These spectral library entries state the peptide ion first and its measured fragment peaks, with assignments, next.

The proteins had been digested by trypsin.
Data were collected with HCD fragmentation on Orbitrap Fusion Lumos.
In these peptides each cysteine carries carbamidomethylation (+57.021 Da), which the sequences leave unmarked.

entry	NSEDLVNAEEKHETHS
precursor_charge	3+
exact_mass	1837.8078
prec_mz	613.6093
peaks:
157.06   209
174.09   316 a2
175.12   213
178.26   499
178.27   714
184.07   150 b2-H2O
199.07   132
202.08   346 b2
216.10   466
222.38   125
229.12   130 internal-DL
243.11   149 y2
244.17   156
245.08   130 internal-ED
272.17   138
314.10   142 b3-NH3
331.12   241 b3
344.15   136 y3
359.17   180
420.20   184
429.12   140 b4-NH3
446.15   182 b4
460.22   207
466.16   132
521.70   120
531.25   590
537.60   278
537.93   405
583.25   129
591.26   619 y10 2+
596.59   137
602.26   186
607.60   184 precursor-H2O 3+
607.94   294 precursor-NH3 3+
631.79   184 y11-H2O 2+
640.80   858 y11 2+
644.33   155
656.83   473
688.83   118 y12-NH3 2+
697.34   397 y12 2+
707.35   1000
738.35   153 y6
745.85   170 y13-H2O 2+
747.35   188
754.85   926 y13 2+
766.85   190
772.39   423
789.86   135
799.90   220
810.37   311 y14-H2O 2+
819.37   408 y14 2+
819.87   738 y14 2+ isotope
834.36   164
853.89   199 y15-H2O 2+
859.38   163
863.39   330
867.88   361
949.49   164
974.62   142
1067.48   239 y9
1181.51   349 y10
1182.53   167
1330.43   133
1330.64   138
END
Certainty: 0.99

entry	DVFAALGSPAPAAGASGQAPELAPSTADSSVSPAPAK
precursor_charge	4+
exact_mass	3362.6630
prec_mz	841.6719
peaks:
175.12   73
178.26   447
178.27   87
187.11   129 a2
215.10   84 b2
227.10   234
231.11   167
244.09   107
249.12   175
259.11   143
268.13   69
277.12   73
288.20   149
298.14   63 internal-APE
315.20   229 y3
339.17   77
340.19   212 internal-PEL
357.18   94 internal-APST
362.17   207 b3
388.15   86
411.22   114 internal-APEL
417.24   90
433.21   235 b4
472.21   87
476.25   62 a5
483.29   203 y5
502.19   111
504.24   389 b5
520.20   66
552.28   68
570.32   276 y6
615.28   181
615.36   64
617.33   156 b6
633.29   145
640.30   94
644.37   195
657.83   311 y14 2+
669.39   104 y7
674.35   98 b7
711.34   99
743.37   67 b8-H2O
756.42   96 y8
761.38   102 b8
773.41   505
862.94   89 y18 2+
879.43   106
886.50   725
937.44   65
958.48   263 y10
1023.48   117
1029.52   172 y11
1049.56   1000
1130.57   84 y12
1162.64   204
1207.60   67 b14-H2O
1217.60   106 y13
1218.61   112 y13 isotope
1276.69   240
1279.63   73
1296.64   84
1314.65   823 y14
1385.69   152 y15
1405.73   150
END
Certainty: 0.99

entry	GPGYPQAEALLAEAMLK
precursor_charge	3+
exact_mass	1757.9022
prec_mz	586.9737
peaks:
142.13   70
147.11   132 y1
157.13   85 internal-AL-CO
169.13   87
178.26   773
178.27   1000
180.77   75
185.13   90 internal-AL
189.76   82
197.13   97
214.88   78
216.50   91
227.67   91
233.46   85
251.15   83
260.20   111 y2
272.12   122 internal-AEA
275.25   93
323.61   93
344.72   87
354.23   94
372.22   163
375.17   173 b4
405.54   91
413.05   98
426.20   188 internal-PQAE
434.22   141
462.27   175 y4
591.32   304 y5
662.35   948 y6
714.02   105
743.43   434
762.43   170
775.44   595 y7
780.44   182
800.36   201 b8
853.37   145 b9-H2O
871.39   433 b9
940.55   108
956.48   139 a10
984.48   453 b10
END
Certainty: 0.99